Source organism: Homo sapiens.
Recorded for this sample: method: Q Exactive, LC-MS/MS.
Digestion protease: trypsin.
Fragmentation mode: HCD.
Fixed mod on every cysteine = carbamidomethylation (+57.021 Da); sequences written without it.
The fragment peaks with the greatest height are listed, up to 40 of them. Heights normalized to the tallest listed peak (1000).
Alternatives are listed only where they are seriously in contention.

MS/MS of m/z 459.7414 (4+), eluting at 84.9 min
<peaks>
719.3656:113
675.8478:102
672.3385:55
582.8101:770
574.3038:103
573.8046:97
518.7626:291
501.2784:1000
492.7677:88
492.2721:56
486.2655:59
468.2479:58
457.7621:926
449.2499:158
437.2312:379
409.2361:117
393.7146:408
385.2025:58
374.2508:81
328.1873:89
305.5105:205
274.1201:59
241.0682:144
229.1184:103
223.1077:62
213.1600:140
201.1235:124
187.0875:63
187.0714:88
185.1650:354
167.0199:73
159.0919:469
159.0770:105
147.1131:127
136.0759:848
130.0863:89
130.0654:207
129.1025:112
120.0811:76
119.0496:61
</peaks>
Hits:
1. VLDASWYSPGTREARK (very strong)
Modifications: none
Molecular formula: C81H126N24O25
Cleavages seen: 10 of 15
Protein: Thiosulfate sulfurtransferase (TST, Q16762)
Residues: 31-46
Precursor neutral mass: 1834.936 Da
Order not shown by the fragments: V1-L2, G10-E13, A14-R15
Fragment annotation:
129.1025	y1-H2O
130.0863	y1-NH3
136.0759	immonium Y
147.1131	y1
159.0770	internal AS
159.0919	immonium W
185.1650	a2
187.0714	internal DA
201.1235	internal LD-CO
213.1600	b2
229.1184	internal LD
274.1201	internal SW
305.5105	y8^3
328.1873	b3
374.2508	y3
409.2361	y7^2
449.2499	y8-NH3^2
457.7621	y8^2
468.2479	b5-H2O
492.2721	y9-H2O^2
492.7677	y9-NH3^2
501.2784	y9^2
573.8046	y10-H2O^2
574.3038	y10-H2O^2 13C
582.8101	y10^2
672.3385	b6
675.8478	y11^2
719.3656	y12^2